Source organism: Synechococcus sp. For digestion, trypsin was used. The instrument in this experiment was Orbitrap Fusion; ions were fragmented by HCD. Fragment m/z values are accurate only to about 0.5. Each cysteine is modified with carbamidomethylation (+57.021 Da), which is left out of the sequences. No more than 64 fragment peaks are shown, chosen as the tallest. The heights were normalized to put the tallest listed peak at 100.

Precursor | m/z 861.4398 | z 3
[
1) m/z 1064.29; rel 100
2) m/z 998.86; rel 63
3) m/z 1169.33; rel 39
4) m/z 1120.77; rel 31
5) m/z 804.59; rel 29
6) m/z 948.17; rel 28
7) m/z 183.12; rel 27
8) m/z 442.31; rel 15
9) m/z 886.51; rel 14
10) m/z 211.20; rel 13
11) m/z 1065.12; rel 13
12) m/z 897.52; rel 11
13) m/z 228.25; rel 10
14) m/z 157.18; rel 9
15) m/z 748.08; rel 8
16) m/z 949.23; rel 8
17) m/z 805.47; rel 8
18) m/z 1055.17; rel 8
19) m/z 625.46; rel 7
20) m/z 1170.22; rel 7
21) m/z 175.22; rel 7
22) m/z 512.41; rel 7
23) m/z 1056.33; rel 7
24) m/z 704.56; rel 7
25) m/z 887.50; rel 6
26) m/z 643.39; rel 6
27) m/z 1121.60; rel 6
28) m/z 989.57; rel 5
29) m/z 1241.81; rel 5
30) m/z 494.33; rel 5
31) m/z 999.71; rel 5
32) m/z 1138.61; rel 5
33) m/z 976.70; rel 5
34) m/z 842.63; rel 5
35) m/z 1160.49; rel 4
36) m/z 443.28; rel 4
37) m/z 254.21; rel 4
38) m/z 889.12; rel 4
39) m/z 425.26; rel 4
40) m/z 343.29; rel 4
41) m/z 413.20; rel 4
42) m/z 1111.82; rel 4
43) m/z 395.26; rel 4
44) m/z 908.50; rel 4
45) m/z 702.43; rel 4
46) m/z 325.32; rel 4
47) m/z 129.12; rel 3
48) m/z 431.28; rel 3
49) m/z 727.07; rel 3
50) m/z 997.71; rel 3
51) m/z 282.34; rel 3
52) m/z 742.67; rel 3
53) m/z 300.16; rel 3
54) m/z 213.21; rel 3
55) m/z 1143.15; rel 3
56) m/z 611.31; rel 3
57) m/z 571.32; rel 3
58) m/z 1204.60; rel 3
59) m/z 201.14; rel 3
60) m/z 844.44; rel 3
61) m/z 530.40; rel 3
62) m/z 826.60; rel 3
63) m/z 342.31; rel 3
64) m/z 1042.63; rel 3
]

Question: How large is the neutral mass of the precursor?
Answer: Subtract 1.00728 from the m/z and multiply the result by 3: 2581.298 Da.

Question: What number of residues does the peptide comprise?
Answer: Its length is 24 residues.

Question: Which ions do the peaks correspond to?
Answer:
ion	m/z
y4	442.31
y5 +E	571.32
y6 +M	702.43
y8 +AI	886.51
y10 +HD	1138.61
y12++ +LR	704.56
y13++ +S	748.08
y14++ +L	804.59
y16++ +AD	897.52
y17++ +T	948.17
y18++ +T	998.86
y19++ +M	1064.29
y20++ +I	1120.77
b4	343.29
y4-NH3	425.26
y1-H2O or b2-H2O	157.18
y2-H2O or b3-H2O	228.25
y21++ or b22++	1169.33
y4 isotope	443.28
y8 isotope	887.50

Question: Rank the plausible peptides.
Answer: SSAPIMTTADLSLRHDAIMEPVAR, probability 99%

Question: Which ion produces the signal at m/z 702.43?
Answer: The peak at m/z 702.43 is assigned to y6, which represents the last 6 residues (MEPVAR), charge 1+.